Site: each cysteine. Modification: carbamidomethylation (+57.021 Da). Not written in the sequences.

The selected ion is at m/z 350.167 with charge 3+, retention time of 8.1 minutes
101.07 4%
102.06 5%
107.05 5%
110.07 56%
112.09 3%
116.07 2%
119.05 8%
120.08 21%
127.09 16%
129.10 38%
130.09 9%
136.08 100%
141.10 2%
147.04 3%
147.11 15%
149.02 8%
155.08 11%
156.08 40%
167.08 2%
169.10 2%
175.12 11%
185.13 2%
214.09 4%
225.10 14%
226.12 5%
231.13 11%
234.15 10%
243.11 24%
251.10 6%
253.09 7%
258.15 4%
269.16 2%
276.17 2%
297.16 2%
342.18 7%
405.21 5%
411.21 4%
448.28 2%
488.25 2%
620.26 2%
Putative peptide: YKHDYVSH
Probability correct: 99%
Chemical formula: C48H65N13O14 | Theoretical neutral mass: 1047.4774 Da | Share of listed intensity explained: 53% | Cleavages seen: 4 of 7 | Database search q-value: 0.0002 | Protein match: TP53-binding protein 1 (TP53BP1, Q12888) | Precursor neutral mass: 1047.479 Da | Order taken from the database: Y1-H3, D4-Y5
Assigned peaks:
156.08 y1+
243.11 y2+
342.18 y3+
620.26 y5+
225.10 y2-H2O+
411.21 b3-H2O+
253.09 internal-HD
110.07 imm H
136.08 imm Y

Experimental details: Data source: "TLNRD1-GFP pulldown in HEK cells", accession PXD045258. Species sampled: Homo sapiens. Affinity purification of GFP-tagged TLNRD1 versus GFP alone from transiently transfected HEK293T cells to identify TLNRD1 binding partners. Three biological replicates per bait were analysed by LC-MS/MS. Sample conditions: strain: HEK293T; material: cell lysate; genotype: transient expression of GFP; treatment: GFP bait (control); medium: DMEM with 10% fetal bovine serum; extract: GFP-Trap pulldown. Proteins were subjected to digestion with trypsin. Spectra from Orbitrap Fusion Lumos, fragmentation method HCD.